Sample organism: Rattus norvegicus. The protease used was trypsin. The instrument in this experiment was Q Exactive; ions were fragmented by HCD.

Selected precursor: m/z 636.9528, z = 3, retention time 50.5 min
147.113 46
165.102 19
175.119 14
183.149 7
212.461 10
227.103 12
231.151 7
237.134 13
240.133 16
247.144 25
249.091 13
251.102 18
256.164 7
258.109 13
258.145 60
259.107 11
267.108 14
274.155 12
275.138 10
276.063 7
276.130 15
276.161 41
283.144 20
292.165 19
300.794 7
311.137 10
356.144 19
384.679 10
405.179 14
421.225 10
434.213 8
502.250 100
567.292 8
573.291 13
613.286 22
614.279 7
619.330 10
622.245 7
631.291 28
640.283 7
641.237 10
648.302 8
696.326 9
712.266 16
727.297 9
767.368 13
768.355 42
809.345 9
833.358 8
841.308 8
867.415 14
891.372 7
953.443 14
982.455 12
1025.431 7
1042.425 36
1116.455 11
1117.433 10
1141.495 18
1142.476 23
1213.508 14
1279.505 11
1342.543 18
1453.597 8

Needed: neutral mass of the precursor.
With 1.00728 as the proton mass, (m/z − 1.00728) × 3 = 1907.837 Da.

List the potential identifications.
KYFQEAC[Carbamidomethyl]DVHEPEEK
Match confidence: 99%

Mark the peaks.
147.113 y_1
502.250 y_4
631.291 y_5
768.355 y_6
384.679 y_6 2+
867.415 y_7
434.213 y_7 2+
982.455 y_8
1142.476 y_9
1213.508 y_10
1342.543 y_11
809.345 y_13 2+
292.165 b_2
567.292 b_4
696.326 b_5
767.368 b_6
1042.425 b_8
1141.495 b_9
258.145 y_2-H2O
613.286 y_5-H2O
1453.597 y_12-NH3
727.297 y_12-NH3 2+
274.155 b_2-H2O
275.138 b_2-NH3
421.225 b_3-H2O
227.103 internal-EP
237.134 internal-VH
258.109 internal-QE
267.108 internal-HE
276.063 internal-C[Carbamidomethyl]D
283.144 internal-YF-CO
311.137 internal-YF
356.144 internal-EPE

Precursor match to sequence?
Theory gives m/z 636.9526; the error is then +0.3 ppm.

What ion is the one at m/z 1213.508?
The peak at m/z 1213.508 is y_10: the last 10 residues (ACDVHEPEEK), charge 1+.

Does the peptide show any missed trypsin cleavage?
Number missed: 1, directly after K1.